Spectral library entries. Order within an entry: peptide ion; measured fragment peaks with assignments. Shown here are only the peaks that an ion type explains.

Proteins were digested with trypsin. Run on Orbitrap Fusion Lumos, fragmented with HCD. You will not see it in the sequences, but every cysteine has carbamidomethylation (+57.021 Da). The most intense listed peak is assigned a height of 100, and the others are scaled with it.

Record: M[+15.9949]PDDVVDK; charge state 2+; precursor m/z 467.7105
129.101 / 35 y1-H2O+
130.085 / 26 y1-NH3+
147.112 / 47 y1+
181.096 / 16 b2-CH4SO+
244.128 / 13 y2-H2O+
245.112 / 6 y2-NH3+
262.138 / 80 y2+
328.112 / 18 internal PDD
330.127 / 15 internal DDV
361.206 / 45 y3+
394.193 / 30 y7++
411.149 / 11 b4-CH4SO+
427.180 / 26 internal PDDV
435.711 / 100 precursor-CH4SO++
460.274 / 15 y4+
510.217 / 23 b5-CH4SO+
526.249 / 8 internal PDDVV
574.215 / 10 b5+
575.300 / 18 y5+
609.284 / 32 b6-CH4SO+
641.274 / 7 internal PDDVVD
690.326 / 35 y6+
724.310 / 37 b7-CH4SO+
787.378 / 53 y7+
Estimated confidence: 99%

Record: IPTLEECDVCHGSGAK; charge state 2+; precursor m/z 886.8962
171.111 / 6 internal PT-CO
181.096 / 8 internal PT-H2O
183.148 / 11 a2+
187.143 / 8 internal TL-CO
199.106 / 12 internal PT
211.143 / 12 b2+
215.138 / 5 internal TL
294.179 / 18 b3-H2O+
312.190 / 22 b3+
419.223 / 19 y5+
441.232 / 16 internal PTLE
554.313 / 11 b5+
556.280 / 22 y6+
716.310 / 20 y7+
731.305 / 18 y13++
781.828 / 13 y14++
815.379 / 18 y8+
821.347 / 12 y15-H2O++
830.353 / 100 y15++
877.889 / 9 precursor-H2O++
878.390 / 14 precursor-NH3++
930.401 / 14 y9+
958.412 / 8 b8+
1090.431 / 28 y10+
1201.467 / 11 y11-H2O+
1219.474 / 47 y11+
1330.508 / 13 y12-H2O+
1348.516 / 39 y12+
1461.601 / 29 y13+
1562.649 / 36 y14+
1659.686 / 6 y15+
Estimated confidence: 99%

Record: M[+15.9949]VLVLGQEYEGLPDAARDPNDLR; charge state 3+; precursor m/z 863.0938
219.115 / 40 a2+
247.110 / 41 b2+
288.201 / 69 y2+
296.195 / 14 b3-CH4SO+
332.199 / 7 a3+
360.193 / 82 b3+
431.267 / 10 a4+
459.261 / 24 b4+
514.265 / 11 y9++
614.322 / 73 y5+
620.305 / 7 y11++
705.356 / 13 y13++
851.408 / 14 y15++
915.929 / 13 y16++
979.958 / 7 y17++
980.459 / 11 y17++ 13C
1008.468 / 72 y18++
1008.970 / 100 y18++ 13C
1027.521 / 10 y9+
1065.010 / 62 y19++
1065.511 / 90 y19++ 13C
1114.544 / 42 y20++
1171.086 / 25 y21++
1171.587 / 47 b11-CH4SO+
1222.574 / 9 y11-NH3+
1614.767 / 9 b15-NH3+
Estimated confidence: 99%